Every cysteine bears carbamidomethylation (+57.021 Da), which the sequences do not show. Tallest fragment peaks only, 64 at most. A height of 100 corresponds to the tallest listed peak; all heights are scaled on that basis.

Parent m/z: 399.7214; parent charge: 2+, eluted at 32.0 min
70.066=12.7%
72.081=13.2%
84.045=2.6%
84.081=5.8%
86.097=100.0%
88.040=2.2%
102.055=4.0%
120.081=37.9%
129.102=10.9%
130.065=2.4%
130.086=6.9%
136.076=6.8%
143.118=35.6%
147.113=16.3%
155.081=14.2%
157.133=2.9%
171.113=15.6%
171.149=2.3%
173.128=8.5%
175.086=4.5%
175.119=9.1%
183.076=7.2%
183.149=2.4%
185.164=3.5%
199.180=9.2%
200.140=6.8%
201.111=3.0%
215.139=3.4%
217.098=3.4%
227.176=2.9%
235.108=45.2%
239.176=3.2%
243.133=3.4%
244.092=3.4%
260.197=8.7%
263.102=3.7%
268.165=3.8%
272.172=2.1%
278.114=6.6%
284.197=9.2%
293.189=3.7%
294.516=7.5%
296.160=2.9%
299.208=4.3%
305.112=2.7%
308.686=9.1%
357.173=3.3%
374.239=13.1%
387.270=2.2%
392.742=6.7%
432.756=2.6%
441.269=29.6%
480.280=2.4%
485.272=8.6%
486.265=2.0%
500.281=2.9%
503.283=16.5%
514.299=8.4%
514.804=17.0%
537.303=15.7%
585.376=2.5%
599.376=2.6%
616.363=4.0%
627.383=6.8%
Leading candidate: (pyro)-QALENIK
Confidence: 0.98
Formula: C35H59N9O12
Error: -0.1 ppm
Explained intensity: 38%
Bonds covered: 5 of 6
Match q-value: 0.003
Neutral mass: 797.428 Da
Residues whose order the peaks leave open: Q1-A2
Peak annotations: 84.045: a1, 84.081: imm K-NH3, 86.097: imm L/I, 102.055: imm E, 129.102: y1-H2O, 130.086: y1-NH3, 147.113: y1, 155.081: a2, 183.076: b2, 260.197: y2, 268.165: a3, 296.160: b3, 308.686: y5^2, 374.239: y3, 485.272: y4-H2O, 503.283: y4, 616.363: y5

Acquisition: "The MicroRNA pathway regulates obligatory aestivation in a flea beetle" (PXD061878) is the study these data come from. The material is from Psylliodes chrysocephalus. Sample details: material: whole body, adult females (pool of 4). The protease used was trypsin. Run on Q Exactive, fragmented with HCD.